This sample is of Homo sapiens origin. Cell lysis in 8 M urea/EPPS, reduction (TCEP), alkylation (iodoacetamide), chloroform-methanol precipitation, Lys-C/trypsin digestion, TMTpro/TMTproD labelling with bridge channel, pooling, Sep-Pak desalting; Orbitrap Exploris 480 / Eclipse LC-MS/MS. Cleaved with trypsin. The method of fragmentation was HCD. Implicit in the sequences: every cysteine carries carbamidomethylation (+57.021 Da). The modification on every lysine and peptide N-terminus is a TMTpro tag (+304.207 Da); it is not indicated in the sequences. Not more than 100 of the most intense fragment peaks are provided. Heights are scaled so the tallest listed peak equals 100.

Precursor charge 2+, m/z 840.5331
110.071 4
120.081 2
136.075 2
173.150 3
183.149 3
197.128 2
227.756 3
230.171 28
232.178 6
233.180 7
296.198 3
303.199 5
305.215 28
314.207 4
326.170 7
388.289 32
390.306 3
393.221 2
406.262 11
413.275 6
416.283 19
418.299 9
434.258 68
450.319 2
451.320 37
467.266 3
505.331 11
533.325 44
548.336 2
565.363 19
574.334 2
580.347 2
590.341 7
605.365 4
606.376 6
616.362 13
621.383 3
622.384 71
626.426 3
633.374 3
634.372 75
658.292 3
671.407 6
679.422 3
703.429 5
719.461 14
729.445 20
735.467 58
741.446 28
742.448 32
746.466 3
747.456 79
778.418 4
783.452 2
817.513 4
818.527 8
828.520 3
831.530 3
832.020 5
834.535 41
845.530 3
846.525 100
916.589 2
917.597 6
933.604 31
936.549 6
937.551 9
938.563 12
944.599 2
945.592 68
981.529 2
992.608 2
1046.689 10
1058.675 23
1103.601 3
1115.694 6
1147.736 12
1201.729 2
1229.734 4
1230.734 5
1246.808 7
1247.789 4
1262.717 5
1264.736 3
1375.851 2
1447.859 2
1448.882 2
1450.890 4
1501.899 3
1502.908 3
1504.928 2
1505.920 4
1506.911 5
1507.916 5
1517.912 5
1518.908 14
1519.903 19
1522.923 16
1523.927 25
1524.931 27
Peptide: EVTIVVLGNK (prob. 99%)
Elemental formula: C64[13C]14H136N14[15N]4O21
Theoretical neutral mass: 1679.0479 Da
Error: +2.3 ppm
Backbone bonds with an ion: 9 of 9
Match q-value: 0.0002
Protein: NF-kappa-B inhibitor-interacting Ras-like protein 2 (NKIRAS2, Q9NYR9)
Neutral mass: 1679.052 Da
Ion assignments: [(296.20, "int(VTI-H2O)"), (305.22, "intact tag"), (314.21, "int(VTI)"), (406.26, "a1"), (413.28, "int(VTIV)"), (434.26, "b1"), (451.32, "y1"), (505.33, "a2"), (533.33, "b2"), (548.34, "y2-NH3"), (565.36, "y2"), (606.38, "a3"), (616.36, "b3-H2O"), (622.38, "y3"), (634.37, "b3"), (719.46, "a4"), (729.45, "b4-H2O"), (735.47, "y4"), (747.46, "b4"), (817.51, "y5-NH3"), (818.53, "a5"), (828.52, "b5-H2O"), (831.53, "p-H2O 2+"), (832.02, "p-NH3 2+"), (834.54, "y5"), (846.53, "b5"), (917.60, "a6"), (933.60, "y6"), (945.59, "b6"), (1046.69, "y7"), (1058.68, "b7"), (1115.69, "b8"), (1147.74, "y8"), (1229.73, "b9"), (1230.73, "b9 iso1"), (1246.81, "y9")]